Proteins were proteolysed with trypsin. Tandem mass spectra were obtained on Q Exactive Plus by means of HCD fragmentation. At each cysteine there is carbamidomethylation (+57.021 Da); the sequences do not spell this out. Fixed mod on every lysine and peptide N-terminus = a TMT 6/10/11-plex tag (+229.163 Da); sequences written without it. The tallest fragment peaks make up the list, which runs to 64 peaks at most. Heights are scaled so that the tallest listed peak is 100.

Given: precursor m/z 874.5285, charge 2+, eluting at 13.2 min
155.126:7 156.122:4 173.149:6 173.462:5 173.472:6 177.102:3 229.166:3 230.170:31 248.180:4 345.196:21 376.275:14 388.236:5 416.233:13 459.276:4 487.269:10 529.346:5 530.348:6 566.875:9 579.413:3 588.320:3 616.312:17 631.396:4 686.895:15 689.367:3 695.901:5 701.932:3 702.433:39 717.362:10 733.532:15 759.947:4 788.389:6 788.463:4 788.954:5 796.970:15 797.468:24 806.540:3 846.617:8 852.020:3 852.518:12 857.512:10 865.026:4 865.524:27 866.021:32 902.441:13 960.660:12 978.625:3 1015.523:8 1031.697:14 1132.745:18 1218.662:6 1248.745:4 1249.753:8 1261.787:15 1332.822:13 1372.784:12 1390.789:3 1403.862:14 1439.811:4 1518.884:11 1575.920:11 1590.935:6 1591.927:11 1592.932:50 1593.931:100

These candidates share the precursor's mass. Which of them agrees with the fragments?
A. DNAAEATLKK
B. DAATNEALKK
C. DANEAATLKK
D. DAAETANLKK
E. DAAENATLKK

D (DAAETANLKK). The matched b and y ions number 10 for A, 16 for B, 12 for C, 21 for D and 18 for E.

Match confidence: near certain, 99%
Peak annotations:
| m/z | ion |
|---|---|
| 230.170 | tag ion |
| 345.196 | b1 |
| 376.275 | y1 |
| 388.236 | a2 |
| 416.233 | b2 |
| 459.276 | a3 |
| 487.269 | b3 |
| 566.875 | y6^2 |
| 588.320 | a4 |
| 616.312 | b4 |
| 631.396 | y7^2 |
| 686.895 | b9^2 |
| 689.367 | a5 |
| 702.433 | y9^2 |
| 717.362 | b5 |
| 733.532 | y2 |
| 846.617 | y3 |
| 865.524 | p-H2O^2 |
| 866.021 | p-NH3^2 |
| 902.441 | b7 |
| 960.660 | y4 |
| 1015.523 | b8 |
| 1031.697 | y5 |
| 1132.745 | y6 |
| 1261.787 | y7 |
| 1332.822 | y8 |
| 1372.784 | b9 |
| 1403.862 | y9 |